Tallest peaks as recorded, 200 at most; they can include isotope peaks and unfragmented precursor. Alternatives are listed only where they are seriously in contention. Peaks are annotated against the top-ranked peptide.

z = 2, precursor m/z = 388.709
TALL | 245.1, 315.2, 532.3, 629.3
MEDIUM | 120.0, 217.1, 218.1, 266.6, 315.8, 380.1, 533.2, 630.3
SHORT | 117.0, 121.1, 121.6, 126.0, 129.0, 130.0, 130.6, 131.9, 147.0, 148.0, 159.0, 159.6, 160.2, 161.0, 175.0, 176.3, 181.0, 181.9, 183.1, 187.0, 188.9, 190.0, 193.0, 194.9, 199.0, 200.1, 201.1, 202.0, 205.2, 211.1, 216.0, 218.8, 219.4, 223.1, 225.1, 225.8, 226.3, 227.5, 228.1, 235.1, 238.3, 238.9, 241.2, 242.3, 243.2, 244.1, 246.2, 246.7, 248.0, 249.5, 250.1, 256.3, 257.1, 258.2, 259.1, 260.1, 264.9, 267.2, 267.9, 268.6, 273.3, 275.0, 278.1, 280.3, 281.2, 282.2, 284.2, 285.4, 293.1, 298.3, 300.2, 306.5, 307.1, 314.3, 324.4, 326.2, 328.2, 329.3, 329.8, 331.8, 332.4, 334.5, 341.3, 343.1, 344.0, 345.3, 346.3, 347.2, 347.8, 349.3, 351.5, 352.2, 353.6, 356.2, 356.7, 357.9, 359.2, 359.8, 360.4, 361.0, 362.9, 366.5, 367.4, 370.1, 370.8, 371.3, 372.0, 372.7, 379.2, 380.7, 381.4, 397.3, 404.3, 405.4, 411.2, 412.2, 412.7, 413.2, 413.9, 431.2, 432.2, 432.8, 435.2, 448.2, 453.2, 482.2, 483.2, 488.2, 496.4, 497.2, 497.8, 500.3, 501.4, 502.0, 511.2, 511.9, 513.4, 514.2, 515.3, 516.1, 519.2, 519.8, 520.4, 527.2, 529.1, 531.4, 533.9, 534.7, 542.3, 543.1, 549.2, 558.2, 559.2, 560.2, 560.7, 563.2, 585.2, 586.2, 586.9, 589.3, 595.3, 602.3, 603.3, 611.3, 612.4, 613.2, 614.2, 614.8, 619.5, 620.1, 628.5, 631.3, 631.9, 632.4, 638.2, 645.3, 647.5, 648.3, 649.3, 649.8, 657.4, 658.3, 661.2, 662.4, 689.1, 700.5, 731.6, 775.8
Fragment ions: a2 = 217.1, b2 = 245.1, y5^2 = 266.6, y5 = 532.3, y5+i = 533.2
Interpretation: MIANTAR
Est. probability: 55%
Alternative assignments: M[Oxidation]SARAPK - 10%
More than one peptide fits the precursor and some of the fragments.

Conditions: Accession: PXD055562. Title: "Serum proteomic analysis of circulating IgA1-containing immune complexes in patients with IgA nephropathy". Sample organism: Homo sapiens. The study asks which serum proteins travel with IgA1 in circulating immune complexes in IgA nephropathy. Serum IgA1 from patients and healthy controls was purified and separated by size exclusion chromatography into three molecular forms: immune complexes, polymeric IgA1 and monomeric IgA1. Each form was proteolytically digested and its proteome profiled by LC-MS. The sample: material: blood serum; extract: polymeric IgA1 fraction. Protease for the digest: trypsin. Acquisition was done on LTQ Orbitrap Velos. Low-resolution MS/MS; allow 0.5 m/z on fragment masses.